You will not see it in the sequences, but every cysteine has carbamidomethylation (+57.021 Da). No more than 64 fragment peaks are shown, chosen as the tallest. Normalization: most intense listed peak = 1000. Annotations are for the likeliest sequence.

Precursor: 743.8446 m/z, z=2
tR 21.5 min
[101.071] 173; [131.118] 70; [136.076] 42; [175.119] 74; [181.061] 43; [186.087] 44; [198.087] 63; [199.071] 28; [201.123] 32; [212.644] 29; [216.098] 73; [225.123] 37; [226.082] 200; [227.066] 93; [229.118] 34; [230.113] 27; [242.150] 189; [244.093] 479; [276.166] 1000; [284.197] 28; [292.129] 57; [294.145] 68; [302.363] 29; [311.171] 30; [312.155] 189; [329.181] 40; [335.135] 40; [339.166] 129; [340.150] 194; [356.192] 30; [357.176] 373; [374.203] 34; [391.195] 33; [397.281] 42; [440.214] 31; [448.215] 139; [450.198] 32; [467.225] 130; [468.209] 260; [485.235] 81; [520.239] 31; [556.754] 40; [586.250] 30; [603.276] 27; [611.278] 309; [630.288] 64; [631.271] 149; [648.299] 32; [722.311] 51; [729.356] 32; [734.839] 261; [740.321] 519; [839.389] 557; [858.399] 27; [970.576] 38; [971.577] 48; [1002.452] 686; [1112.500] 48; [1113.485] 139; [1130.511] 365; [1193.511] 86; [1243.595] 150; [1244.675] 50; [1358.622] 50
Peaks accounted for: y(1) 175.119, y(2) 276.166, y(3) 391.195, y(4) 448.215, y(5) 611.278, y(6) 740.321, y(7) 839.389, y(8) 1002.452, y(9) 1130.511, y(10) 1243.595, y(11) 1358.622, b(2) 244.093, b(3) 357.176, b(4) 485.235, b(5) 648.299, y(6)-18 722.311, y(9)-18 1112.500, y(9)-17 1113.485, y(9)-18^2+ 556.754, b(2)-18 226.082, b(2)-17 227.066, b(3)-18 339.166, b(3)-17 340.150, b(4)-18 467.225, b(4)-17 468.209, b(5)-18 630.288, b(5)-17 631.271, b(6)-18 729.356, b(7)-18 858.399, b(10)-18 1193.511, a(1) 101.071, a(2) 216.098, a(3) 329.181, p-18^2+ 734.839, internal-DI-28 201.123, internal-DI 229.118, internal-IQ 242.150, internal-QY 292.129, internal-DIQY 520.239, imm Y 136.076
ID: QDIQYVEYGDTR
Reliability: near certain
Could also be: none
Molecular formula: C64H95N17O24 | Mass error: +0.7 ppm | Explained intensity: 87% | Bond coverage: 11 of 11 | Observed mass: 1485.675 Da

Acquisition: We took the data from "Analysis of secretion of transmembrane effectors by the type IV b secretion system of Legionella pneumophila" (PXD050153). This sample is of Legionella pneumophila origin. Digestion was done with trypsin. Instrument and fragmentation method: Q Exactive, HCD.